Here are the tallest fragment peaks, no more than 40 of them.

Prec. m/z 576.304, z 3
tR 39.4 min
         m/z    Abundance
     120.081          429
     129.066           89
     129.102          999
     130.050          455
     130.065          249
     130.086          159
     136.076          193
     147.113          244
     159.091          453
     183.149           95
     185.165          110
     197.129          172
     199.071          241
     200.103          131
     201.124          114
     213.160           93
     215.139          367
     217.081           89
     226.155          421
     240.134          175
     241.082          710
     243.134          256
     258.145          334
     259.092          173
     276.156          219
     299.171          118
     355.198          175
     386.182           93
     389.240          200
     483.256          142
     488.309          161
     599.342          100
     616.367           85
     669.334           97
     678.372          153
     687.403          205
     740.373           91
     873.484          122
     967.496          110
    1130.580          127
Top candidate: [+42.0106]-SEIPKEQWAQVIEK - 0.99
Monoisotopic mass: 1725.8938 Da
Bonds covered: 11 of 13
Source protein: alcohol dehydrogenase (AA0117_g6500, A0A177DK14)
Protein positions: 2-15
Precursor neutral mass: 1725.890 Da
Order not fixed by the main ion series: P4-K5, E6-Q7
Assignments: 129.102 [y1-H2O]; 241.082 [b2-H2O]; 130.050 [b1]; 159.091 [W immonium]; 226.155 [internal-PK]; 215.139 [internal-EI-CO]; 258.145 [y2-H2O]; 243.134 [internal-EI]; 147.113 [y1]; 276.156 [y2]; 687.403 [y6]; 389.240 [y3]; 355.198 [internal-PKE]; 259.092 [b2]; 488.309 [y4]; 130.086 [y1-NH3]; 678.372 [y11(2+)]; 483.256 [internal-PKEQ]; 200.103 [internal-AQ]; 1130.580 [y9]; 873.484 [y7]; 299.171 [internal-AQV]; 185.165 [internal-VI-CO]; 599.342 [y5-NH3]; 669.334 [internal-PKEQW]; 213.160 [internal-VI]; 386.182 [internal-QWA]; 740.373 [internal-PKEQWA]; 616.367 [y5]

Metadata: Experimental condition: organism: Alternaria alternata; material: resting conidia. Digested with trypsin. Instrument used: Q Exactive.